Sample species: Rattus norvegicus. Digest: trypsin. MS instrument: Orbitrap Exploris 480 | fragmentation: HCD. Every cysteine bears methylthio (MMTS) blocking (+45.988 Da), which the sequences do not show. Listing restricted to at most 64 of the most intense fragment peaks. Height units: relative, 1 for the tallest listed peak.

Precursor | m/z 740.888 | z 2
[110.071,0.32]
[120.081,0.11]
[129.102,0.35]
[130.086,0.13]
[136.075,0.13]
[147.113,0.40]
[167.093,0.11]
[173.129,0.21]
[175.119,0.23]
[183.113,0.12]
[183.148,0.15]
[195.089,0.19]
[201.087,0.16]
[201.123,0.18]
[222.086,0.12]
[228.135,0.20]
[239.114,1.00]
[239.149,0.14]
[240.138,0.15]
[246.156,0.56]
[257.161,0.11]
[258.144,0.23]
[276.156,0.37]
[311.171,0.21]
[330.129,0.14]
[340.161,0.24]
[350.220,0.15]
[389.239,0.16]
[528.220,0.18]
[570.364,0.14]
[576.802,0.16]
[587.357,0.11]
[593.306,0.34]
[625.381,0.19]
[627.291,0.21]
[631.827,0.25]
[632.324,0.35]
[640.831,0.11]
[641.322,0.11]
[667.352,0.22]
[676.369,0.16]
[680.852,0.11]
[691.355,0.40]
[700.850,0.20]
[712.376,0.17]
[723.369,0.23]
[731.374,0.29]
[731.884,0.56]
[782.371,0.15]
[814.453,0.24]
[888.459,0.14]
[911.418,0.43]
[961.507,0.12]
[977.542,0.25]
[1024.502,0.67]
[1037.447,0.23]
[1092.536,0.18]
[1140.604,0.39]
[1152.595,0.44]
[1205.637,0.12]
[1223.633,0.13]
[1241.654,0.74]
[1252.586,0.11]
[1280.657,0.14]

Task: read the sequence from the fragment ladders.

Precursor m/z = 740.888, charge = 2+, neutral mass = 1479.761 Da.

With water plus a proton (19.018) as the starting point, the y ladder from the C-terminus reads:
y1 147.113: +128.095 = K
y2 276.156: +129.043 = E
y3 389.239: +113.083 = L/I
y5 667.352: +278.113 = perhaps F + M (order unknown)
y6 782.371: +115.019 = D
y7 911.418: +129.047 = E
y8 1024.502: +113.084 = L/I
y9 1152.595: +128.093 = K
y10 1280.657: +128.062 = Q
Last y ion to MH+: 200.11 = perhaps L/I + S, or T + V (order unknown)

Reading the b ions from the N-terminus, with a proton (1.007) as the start:
b2 201.123: +200.116 = perhaps L/I + S, or T + V (order unknown)
b(n) 570.364: +369.241 = an open gap
b(n) 961.507: +391.143 = an open gap
b(n) 1092.536: +131.029 = M
MH+ less water exceeds the last b ion by 370.22, corresponding to an open gap

Joining the ladders at b 961.507 and y 667.352: 147.08 = F

Putting the steps together: {200.116}QKLEDFMLEK. This is not a full sequence. L = Leu or Ile.

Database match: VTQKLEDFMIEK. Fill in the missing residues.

The gap of 200.116 is VT, calculated 200.116.
Total: 1479.764 Da calculated, 1479.761 Da from the precursor.

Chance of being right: 99%
Ions assigned:
* 120.081 = imm(F)
* 129.102 = y(1)-H2O
* 130.086 = y(1)-NH3
* 147.113 = y(1)
* 173.129 = a(2)
* 183.113 = b(2)-H2O
* 201.123 = b(2)
* 257.161 = internal QK
* 258.144 = y(2)-H2O
* 276.156 = y(2)
* 311.171 = b(3)-H2O
* 389.239 = y(3)
* 570.364 = b(5)
* 576.802 = y(9)(2+)
* 631.827 = y(10)-H2O(2+)
* 632.324 = y(10)-NH3(2+)
* 640.831 = y(10)(2+)
* 667.352 = y(5)
* 691.355 = y(11)(2+)
* 731.884 = prec-H2O(2+)
* 782.371 = y(6)
* 911.418 = y(7)
* 961.507 = b(8)
* 1024.502 = y(8)
* 1092.536 = b(9)
* 1152.595 = y(9)
* 1280.657 = y(10)